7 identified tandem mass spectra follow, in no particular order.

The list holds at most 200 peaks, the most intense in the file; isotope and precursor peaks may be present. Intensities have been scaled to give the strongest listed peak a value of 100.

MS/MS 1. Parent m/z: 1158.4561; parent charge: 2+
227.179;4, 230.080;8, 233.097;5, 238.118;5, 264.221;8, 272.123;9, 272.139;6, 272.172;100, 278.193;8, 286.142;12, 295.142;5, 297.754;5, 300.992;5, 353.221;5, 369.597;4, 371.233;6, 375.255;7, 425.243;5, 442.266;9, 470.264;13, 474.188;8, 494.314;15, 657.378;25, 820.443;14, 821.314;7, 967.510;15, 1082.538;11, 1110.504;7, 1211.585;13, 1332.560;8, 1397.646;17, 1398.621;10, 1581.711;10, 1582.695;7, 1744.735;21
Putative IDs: {"VGDSDYS(+79.97)DGEEDFYYTEIK(+4.03)": 0.90}
Protein's organism: Homo sapiens
Annotated peaks: 657.378 (y5), 1397.646 (y11), 494.314 (y4), 967.510 (y7), 820.443 (y6), 1211.585 (y9), 1082.538 (y8), 272.123 (b3), 474.188 (b5), 264.221 (y2), 375.255 (y3-H2O)

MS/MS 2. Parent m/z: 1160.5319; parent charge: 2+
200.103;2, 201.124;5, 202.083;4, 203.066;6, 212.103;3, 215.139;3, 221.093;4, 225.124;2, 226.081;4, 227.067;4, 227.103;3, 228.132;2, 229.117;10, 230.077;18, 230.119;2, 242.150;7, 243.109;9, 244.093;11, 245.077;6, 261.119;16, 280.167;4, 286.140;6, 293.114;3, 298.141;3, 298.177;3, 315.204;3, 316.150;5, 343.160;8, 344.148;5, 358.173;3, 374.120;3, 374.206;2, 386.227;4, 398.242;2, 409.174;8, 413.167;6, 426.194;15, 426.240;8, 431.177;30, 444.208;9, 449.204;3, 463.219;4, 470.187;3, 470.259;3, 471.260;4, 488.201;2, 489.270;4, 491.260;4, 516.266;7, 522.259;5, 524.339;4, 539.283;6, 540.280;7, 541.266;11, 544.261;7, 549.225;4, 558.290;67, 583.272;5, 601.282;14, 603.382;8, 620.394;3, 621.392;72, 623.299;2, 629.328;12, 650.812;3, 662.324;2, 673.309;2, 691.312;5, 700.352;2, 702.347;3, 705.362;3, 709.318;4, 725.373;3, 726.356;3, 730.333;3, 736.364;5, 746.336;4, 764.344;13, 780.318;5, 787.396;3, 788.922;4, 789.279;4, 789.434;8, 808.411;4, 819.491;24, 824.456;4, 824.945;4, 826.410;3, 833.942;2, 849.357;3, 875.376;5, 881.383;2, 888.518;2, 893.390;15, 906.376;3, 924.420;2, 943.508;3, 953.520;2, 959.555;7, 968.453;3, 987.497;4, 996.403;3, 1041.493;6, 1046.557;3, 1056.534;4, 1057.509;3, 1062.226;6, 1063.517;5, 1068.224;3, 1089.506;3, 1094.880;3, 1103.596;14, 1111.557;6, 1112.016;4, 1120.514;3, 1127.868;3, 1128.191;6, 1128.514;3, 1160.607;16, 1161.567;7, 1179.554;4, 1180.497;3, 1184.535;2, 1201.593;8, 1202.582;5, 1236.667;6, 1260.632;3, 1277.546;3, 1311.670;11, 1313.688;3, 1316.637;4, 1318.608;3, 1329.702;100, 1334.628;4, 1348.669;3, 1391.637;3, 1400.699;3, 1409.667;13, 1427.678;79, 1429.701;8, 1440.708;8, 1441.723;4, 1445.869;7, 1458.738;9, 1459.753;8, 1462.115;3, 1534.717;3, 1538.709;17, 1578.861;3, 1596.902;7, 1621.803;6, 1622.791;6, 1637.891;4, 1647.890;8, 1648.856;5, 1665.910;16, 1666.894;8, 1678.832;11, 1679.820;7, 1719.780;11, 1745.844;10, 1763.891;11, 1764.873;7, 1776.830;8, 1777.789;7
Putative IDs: {"SDLDLGYEPEGSAS(+79.97)PTPPYLK(+4.03)": 0.95}
Protein's organism: Homo sapiens
Annotated peaks: 1329.702 (y13-H3PO4), 1427.678 (y13), 621.392 (y5), 431.177 (b4), 819.491 (y7), 1538.709 (y14-H2O), 893.390 (b8), 601.282 (b6), 1103.596 (y11-H3PO4), 1409.667 (y13-H2O), 764.344 (b7), 1678.832 (y16-H3PO4), 1719.780 (y15), 229.117 (internal-DL), 1458.738 (y14-H3PO4), 1459.753 (y14-H3PO4 iso1), 959.555 (y9-H3PO4), 544.261 (b5), 516.266 (a5), 413.167 (b4-H2O), 203.066 (b2), 286.140 (internal-DLG), 1621.803 (y15-H3PO4), 875.376 (b8-H2O), 316.150 (b3), 201.124 (internal-DL-CO), 583.272 (b6-H2O), 471.260 (internal-PPYL), 221.093 (internal-GY), 524.339 (y4), 746.336 (b7-H2O), 463.219 (internal-LGYE), 298.141 (b3-H2O), 227.103 (internal-EP), 293.114 (internal-YE), 449.204 (internal-DLGY), 888.518 (y8-H3PO4), 374.206 (internal-PYL), 230.119 (internal-DL iso1)

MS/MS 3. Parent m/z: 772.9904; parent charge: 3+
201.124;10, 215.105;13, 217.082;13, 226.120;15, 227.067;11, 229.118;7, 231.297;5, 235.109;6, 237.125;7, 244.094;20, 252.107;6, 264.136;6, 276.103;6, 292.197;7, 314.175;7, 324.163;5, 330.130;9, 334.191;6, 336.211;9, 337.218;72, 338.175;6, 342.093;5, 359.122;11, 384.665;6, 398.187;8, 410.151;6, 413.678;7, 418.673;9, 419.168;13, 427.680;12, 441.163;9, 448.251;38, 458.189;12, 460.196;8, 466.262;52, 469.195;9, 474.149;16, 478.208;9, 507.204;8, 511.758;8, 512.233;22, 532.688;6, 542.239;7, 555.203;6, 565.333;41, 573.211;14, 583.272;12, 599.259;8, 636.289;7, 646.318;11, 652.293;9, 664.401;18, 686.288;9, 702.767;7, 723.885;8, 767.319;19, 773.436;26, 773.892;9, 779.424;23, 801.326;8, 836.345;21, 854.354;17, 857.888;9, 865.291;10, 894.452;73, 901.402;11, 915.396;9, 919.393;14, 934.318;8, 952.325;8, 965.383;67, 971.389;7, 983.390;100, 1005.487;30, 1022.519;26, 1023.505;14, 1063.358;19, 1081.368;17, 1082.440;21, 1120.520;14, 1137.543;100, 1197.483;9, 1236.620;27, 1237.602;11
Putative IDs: {"LM(+15.99)HNAS(+79.97)DSEVDQDDVVEWK(+4.03)": 0.99}
Protein's organism: Homo sapiens
Annotated peaks: 1137.543 (y9), 983.390 (b9-H3PO4), 894.452 (y7), 337.218 (y2), 466.262 (y3), 565.333 (y4), 448.251 (y3-H2O), 1005.487 (y8-NH3), 1236.620 (y10), 1022.519 (y8), 779.424 (y6), 512.233 (b4), 244.094 (internal-DQ), 1063.358 (b9-H2O), 767.319 (parent-NH3+++), 664.401 (y5), 854.354 (b8-H3PO4), 1081.368 (b9), 474.149 (internal-DQDD), 1120.520 (y9-NH3), 217.082 (internal-SE), 215.105 (internal-VD), 458.189 (internal-VDQD), 583.272 (b5), 427.680 (b8-H3PO4++), 359.122 (internal-DQD), 201.124 (internal-EV-CO), 865.291 (b7), 1197.483 (b11-H3PO4), 330.130 (internal-DDV), 652.293 (b6-H3PO4), 686.288 (y17+++), 511.758 (y8++), 934.318 (b8-H2O), 952.325 (b8), 398.187 (b3), 599.259 (b11-H3PO4++), 314.175 (internal-DVV), 229.118 (internal-EV), 334.191 (b3-CH4SO)

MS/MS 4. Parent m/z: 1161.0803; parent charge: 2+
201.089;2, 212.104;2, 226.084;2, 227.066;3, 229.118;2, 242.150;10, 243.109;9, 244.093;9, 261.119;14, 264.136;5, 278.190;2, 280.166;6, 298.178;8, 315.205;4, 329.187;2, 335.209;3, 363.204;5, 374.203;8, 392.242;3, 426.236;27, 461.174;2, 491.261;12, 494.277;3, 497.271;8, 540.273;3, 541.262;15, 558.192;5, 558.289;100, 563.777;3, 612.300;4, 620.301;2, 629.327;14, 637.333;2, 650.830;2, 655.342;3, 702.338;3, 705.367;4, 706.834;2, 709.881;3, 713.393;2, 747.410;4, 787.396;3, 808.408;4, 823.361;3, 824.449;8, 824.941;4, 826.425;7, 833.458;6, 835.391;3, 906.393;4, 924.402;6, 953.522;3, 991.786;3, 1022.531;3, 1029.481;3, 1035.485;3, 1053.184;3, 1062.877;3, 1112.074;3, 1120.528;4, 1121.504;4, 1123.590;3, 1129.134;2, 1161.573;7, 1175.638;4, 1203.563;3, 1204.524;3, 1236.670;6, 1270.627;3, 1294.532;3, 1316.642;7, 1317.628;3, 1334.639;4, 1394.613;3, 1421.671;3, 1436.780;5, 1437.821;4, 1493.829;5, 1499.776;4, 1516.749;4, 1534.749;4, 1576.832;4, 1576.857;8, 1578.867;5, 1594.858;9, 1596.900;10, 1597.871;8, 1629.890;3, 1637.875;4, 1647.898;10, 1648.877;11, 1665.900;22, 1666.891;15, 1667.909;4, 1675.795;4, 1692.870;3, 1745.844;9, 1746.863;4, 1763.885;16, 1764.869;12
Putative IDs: {"S(+79.97)PPVQPHTPVTISLGTAPSLQN": 0.99}
Protein's organism: Homo sapiens
Annotated peaks: 558.289 (y5), 426.236 (internal-PSLQ), 1665.900 (b17-H3PO4), 1763.885 (b17), 541.262 (y5-NH3), 1666.891 (b17-H3PO4 iso1), 629.327 (y6), 261.119 (y2), 491.261 (b5-H3PO4), 242.150 (internal-LQ), 1745.844 (b17-H2O), 244.093 (y2-NH3), 243.109 (y2-H2O), 1594.858 (b16-H3PO4), 298.178 (internal-TPV), 374.203 (y3), 1316.642 (b12-H2O), 826.425 (b8-H3PO4), 280.166 (internal-TPV-H2O), 924.402 (b8), 1236.670 (b12-H3PO4), 833.458 (b17-H3PO4++), 1436.780 (b14-H3PO4), 264.136 (b3-H3PO4), 363.204 (b4-H3PO4), 1493.829 (b15-H3PO4), 1334.639 (b12), 1534.749 (b14), 747.410 (b15-H3PO4++), 612.300 (y6-NH3), 906.393 (b8-H2O), 1516.749 (b14-H2O), 1675.795 (b16-NH3), 1120.528 (b10), 540.273 (y5-H2O), 1022.531 (b10-H3PO4), 1317.628 (b12-NH3), 787.396 (y8), 1204.524 (b11-NH3), 1112.074 (parent-H3PO4++), 1421.671 (b13), 1123.590 (b11-H3PO4), 1692.870 (b16), 823.361 (b7), 702.338 (b13-H2O++), 1203.563 (b11-H2O), 461.174 (b4)

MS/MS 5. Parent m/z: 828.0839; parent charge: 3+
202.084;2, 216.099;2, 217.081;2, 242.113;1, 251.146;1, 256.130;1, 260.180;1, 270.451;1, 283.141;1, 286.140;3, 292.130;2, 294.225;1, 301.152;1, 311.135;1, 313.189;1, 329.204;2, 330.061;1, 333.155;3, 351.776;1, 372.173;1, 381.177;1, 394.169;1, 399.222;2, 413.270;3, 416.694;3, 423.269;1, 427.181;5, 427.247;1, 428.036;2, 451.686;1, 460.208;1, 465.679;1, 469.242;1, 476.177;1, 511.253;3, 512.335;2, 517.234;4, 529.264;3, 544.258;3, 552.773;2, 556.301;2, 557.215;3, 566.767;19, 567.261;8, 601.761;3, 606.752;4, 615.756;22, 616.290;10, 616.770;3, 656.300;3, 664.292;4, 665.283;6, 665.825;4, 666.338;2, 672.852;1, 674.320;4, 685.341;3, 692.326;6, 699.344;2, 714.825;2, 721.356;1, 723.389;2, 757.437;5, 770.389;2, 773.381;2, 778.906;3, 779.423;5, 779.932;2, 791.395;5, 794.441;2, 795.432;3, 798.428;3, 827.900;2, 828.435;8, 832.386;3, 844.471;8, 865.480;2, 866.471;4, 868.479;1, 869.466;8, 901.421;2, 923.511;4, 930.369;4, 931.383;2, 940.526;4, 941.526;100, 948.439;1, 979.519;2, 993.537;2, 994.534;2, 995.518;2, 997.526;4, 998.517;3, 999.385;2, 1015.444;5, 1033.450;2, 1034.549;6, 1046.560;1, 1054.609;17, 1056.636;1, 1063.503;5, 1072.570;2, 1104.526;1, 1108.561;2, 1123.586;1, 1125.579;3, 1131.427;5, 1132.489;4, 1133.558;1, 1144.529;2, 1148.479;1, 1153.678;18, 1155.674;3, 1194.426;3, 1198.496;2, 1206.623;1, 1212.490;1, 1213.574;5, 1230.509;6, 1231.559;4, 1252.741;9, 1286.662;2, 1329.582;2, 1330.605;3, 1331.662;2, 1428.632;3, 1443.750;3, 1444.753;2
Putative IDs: {"S(+79.97)PR(+6.02)PAS(+79.97)PASNVVVLPSGSTVYVK(+4.03)": 0.99}
Protein's organism: Homo sapiens
Annotated peaks: 941.526 (y9), 615.756 (b11++), 566.767 (b11-H3PO4++), 1153.678 (y11), 1054.609 (y10), 616.290 (b12-H3PO4++), 1252.741 (y12), 844.471 (y8), 1230.509 (b11), 665.283 (b12++), 692.326 (internal-PR(+6.02)PAS(+79.97)P), 1131.427 (b10), 757.437 (y7), 427.181 (b3), 664.292 (b6-H3PO4), 517.234 (b10-H3PO4++), 665.825 (b13-H3PO4++), 930.369 (b8), 606.752 (b11-H2O++), 923.511 (y9-H2O), 1443.750 (b14-H3PO4), 413.270 (y3), 416.694 (b8-H3PO4++), 795.432 (parent-H3PO4+++), 557.215 (b10-H2O++), 832.386 (b8-H3PO4), 1428.632 (b13), 529.264 (internal-PSGSTV), 329.204 (b3-H3PO4), 1329.582 (b12), 512.335 (y4), 1033.450 (b10-H3PO4), 202.084 (internal-SN), 1444.753 (b14-H3PO4 iso1), 714.825 (b13++), 999.385 (b9-H2O), 381.177 (b7-H3PO4++), 301.152 (internal-SNV), 1212.490 (b11-H2O), 460.208 (b9-H3PO4++), 469.242 (internal-PASNV), 283.141 (internal-SNV-H2O), 465.679 (b8++), 313.189 (internal-NVV), 242.113 (internal-PSG), 260.180 (internal-PR(+6.02)), 256.130 (internal-PAS)

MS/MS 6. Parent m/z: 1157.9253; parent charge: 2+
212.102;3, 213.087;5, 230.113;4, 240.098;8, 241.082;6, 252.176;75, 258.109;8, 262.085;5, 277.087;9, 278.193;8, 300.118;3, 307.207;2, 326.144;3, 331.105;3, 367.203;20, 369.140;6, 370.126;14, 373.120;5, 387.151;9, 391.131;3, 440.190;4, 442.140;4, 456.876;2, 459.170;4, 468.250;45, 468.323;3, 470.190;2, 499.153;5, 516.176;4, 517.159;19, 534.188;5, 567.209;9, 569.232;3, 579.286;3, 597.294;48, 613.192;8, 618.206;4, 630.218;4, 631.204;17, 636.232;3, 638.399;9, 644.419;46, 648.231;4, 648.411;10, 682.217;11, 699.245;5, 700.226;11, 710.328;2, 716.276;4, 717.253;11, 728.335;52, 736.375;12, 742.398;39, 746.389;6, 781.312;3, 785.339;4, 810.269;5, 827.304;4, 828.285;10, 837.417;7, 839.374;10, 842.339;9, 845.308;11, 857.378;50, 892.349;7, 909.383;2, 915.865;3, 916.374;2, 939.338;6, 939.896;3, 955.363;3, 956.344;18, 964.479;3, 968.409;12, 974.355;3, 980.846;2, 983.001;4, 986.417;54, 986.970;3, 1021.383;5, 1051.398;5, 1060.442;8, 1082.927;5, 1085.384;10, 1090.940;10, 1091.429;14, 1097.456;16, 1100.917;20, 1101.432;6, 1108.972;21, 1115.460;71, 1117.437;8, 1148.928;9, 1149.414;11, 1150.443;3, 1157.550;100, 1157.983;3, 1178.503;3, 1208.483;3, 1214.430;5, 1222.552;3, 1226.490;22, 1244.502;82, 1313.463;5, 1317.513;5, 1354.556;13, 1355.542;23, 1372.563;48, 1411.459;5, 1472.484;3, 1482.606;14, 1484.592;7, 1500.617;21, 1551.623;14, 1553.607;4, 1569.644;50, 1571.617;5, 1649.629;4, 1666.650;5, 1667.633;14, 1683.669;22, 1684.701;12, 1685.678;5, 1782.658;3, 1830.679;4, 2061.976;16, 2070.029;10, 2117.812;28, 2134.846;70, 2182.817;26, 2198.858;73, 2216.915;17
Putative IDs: {"QEEM(+15.99)NS(+79.97)QQEEEEMETDAR(+6.02)": 0.99}
Protein's organism: Homo sapiens
Annotated peaks: 1244.502 (y10), 252.176 (y2), 1115.460 (y9), 986.417 (y8), 728.335 (y6), 857.378 (y7), 1569.644 (y13-H3PO4), 597.294 (y5), 1372.563 (y11), 468.250 (y4), 1355.542 (y11-NH3), 1226.490 (y10-H2O), 1683.669 (y14-H3PO4), 1500.617 (y12), 367.203 (y3), 517.159 (b4-NH3), 956.344 (y15-NH3++), 631.204 (b5-NH3), 1097.456 (y9-H2O), 1482.606 (y12-H2O), 1667.633 (y13), 370.126 (b3-NH3), 1354.556 (y11-H2O), 968.409 (y8-H2O), 1149.414 (parent-NH3++), 717.253 (b6-H3PO4), 845.308 (b7-H3PO4), 839.374 (y7-H2O), 1085.384 (y17-NH3++), 1148.928 (parent-H2O++), 387.151 (b3), 277.087 (internal-EM(+15.99)), 842.339 (y14-H3PO4++), 258.109 (b2), 240.098 (b2-H2O), 241.082 (b2-NH3), 369.140 (b3-H2O), 262.085 (internal-M(+15.99)N), 534.188 (b4), 373.120 (internal-EM(+15.99)N-H2O), 516.176 (b4-H2O), 648.231 (b5), 630.218 (b5-H2O), 230.113 (a2), 391.131 (internal-EM(+15.99)N), 579.286 (y5-H2O), 915.865 (y15-H3PO4++), 470.190 (b4-CH4SO), 710.328 (y6-H2O), 916.374 (y15-H3PO4++ iso1)

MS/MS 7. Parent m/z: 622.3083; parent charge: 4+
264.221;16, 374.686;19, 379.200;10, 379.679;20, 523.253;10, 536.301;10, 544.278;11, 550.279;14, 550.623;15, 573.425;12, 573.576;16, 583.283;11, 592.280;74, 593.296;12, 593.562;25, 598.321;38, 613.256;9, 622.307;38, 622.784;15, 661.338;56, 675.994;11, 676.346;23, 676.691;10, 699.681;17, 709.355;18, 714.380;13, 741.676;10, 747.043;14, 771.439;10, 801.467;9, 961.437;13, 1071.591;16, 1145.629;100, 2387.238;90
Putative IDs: {"R(+6.02)SESGS(+79.97)PSAGGHSK(+4.03)PPHS(+79.97)PLVLK(+4.03)": 0.85, "something unlisted": 0.15}
Protein's organism: Homo sapiens
Annotated peaks: 592.280 (b6-H3PO4), 622.307 (parent++++), 1071.591 (y9), 264.221 (y2), 961.437 (b11-H3PO4), 573.425 (y5), 379.200 (b3), 771.439 (y14++), 523.253 (b5), 741.676 (b21+++), 536.301 (y9++), 801.467 (y16-H3PO4++)

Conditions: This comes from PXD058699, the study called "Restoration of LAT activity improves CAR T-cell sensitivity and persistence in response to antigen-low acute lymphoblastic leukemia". Sampled organism(s): Homo sapiens. Peptides were generated by digestion with trypsin. For these measurements the instrument was Q Exactive HF-X. Fragment peaks have been charge-reduced to 1+ wherever their charge could be determined.